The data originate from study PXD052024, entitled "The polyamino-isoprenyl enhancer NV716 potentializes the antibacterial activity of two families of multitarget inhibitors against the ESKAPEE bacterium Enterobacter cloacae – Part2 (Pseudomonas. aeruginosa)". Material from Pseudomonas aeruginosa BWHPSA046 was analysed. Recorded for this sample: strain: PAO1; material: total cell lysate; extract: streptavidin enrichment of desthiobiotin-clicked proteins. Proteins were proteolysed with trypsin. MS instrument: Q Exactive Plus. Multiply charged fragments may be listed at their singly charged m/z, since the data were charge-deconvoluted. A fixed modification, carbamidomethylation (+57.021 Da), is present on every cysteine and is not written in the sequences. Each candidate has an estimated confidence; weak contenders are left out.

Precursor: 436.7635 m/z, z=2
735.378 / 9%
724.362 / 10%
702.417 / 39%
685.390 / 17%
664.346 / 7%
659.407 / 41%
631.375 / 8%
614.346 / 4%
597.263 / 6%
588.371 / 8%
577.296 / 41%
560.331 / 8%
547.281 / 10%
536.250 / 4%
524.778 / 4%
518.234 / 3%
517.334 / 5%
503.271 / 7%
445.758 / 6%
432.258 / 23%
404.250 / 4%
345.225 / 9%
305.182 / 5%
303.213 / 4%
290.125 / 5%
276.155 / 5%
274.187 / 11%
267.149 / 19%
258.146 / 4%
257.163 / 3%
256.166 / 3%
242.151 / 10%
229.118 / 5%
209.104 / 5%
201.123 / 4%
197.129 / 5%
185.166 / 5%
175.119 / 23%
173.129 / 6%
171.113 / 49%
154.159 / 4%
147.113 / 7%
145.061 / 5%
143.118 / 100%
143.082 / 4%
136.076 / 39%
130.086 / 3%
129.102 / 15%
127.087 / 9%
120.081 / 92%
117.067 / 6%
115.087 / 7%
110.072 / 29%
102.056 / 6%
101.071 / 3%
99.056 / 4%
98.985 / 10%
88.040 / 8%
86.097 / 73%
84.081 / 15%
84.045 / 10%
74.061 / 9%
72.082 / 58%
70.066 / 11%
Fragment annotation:
| m/z | ion |
|---|---|
| 147.113 | y1+ +K |
| 276.155 | y2+ +E |
| 560.331 | y4+ +LK[Carbamyl] |
| 631.375 | y5+ +A |
| 702.417 | y6+ +A |
| 171.113 | b2+ +AV |
| 242.151 | b3+ +A |
| 129.102 | y1-H2O+ |
| 130.086 | y1-NH3+ |
| 258.146 | y2-H2O+ |
| 614.346 | y5-NH3+ |
| 685.390 | y6-NH3+ |
| 143.118 | a2+ |
| 256.166 | internal AAL |
| 72.082 | Imm-V |
| 84.045 | Imm-E-H2O |
| 84.081 | Imm-K-NH3 |
| 86.097 | Imm-L/I |
| 102.056 | Imm-E |
Putative IDs: {"AVAALK[Carbamyl]EK": "80%"}
Observed mass: 871.512 Da